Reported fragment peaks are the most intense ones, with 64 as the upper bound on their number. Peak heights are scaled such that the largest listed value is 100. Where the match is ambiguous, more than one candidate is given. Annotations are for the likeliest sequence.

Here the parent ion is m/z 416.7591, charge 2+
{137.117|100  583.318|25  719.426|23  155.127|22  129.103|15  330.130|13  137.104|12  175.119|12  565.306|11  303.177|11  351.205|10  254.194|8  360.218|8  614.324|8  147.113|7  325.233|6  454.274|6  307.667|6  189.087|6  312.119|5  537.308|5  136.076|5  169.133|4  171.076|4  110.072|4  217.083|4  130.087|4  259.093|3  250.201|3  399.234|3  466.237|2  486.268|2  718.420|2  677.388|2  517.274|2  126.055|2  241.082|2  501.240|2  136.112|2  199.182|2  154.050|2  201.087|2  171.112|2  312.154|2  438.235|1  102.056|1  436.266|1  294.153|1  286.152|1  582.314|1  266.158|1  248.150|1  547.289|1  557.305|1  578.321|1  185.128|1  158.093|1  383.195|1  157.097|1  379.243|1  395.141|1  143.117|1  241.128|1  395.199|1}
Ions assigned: 102.056 -> immonium E, 137.117 -> y1-H2O, 155.127 -> y1, 250.201 -> b2, 254.194 -> y2, 312.119 -> internal EEA-H2O, 325.233 -> y3, 330.130 -> internal EEA, 360.218 -> y6(2+), 379.243 -> b3, 395.199 -> internal K(+8.01)EE, 436.266 -> y4-H2O, 454.274 -> y4, 466.237 -> internal K(+8.01)EEA, 565.306 -> y5-H2O, 583.318 -> y5, 719.426 -> y6
Call: IK(+8.01)EEAVK(+8.01)
Estimated confidence: very high
Calculated mass: 831.5037 Da
Precursor error: -0.0 ppm
Backbone bonds with an ion: 6 of 6
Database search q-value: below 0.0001
Protein: Ribosomal L1 domain-containing protein 1 (RSL1D1, O76021)
Residues: 434-440
Taxon: Homo sapiens
Stretches of unproven order: none

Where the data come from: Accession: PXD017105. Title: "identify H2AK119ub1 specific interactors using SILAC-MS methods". The material is from Homo sapiens. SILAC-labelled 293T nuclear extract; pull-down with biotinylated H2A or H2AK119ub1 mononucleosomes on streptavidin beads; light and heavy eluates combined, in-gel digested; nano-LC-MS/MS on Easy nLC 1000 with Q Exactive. Digestion protease: trypsin. Fragmentation: HCD; instrument: Q Exactive.